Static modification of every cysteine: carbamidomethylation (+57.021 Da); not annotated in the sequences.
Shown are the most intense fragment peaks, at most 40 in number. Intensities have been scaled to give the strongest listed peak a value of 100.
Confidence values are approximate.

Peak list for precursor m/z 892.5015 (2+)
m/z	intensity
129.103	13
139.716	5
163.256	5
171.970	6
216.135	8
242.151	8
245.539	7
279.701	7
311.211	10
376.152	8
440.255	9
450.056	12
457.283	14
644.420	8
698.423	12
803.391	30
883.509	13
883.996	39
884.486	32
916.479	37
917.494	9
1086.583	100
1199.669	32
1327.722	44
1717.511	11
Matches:
1) EKAKQLVALLRDEDR [0.85]
PTMs: none; Protein match: Epsin-1 (EPN1, Q9Y6I3); Position in protein: 125-139
Fragment matches: int. QL 242.151; b4-NH3 440.255; b6 698.423; y6 803.391; parent-NH3²⁺ 883.996; y7 916.479; y9 1086.583; y10 1199.669; y11 1327.722

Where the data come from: Species sampled: Homo sapiens. Proteins were cut into peptides with trypsin. Dissociation method: HCD.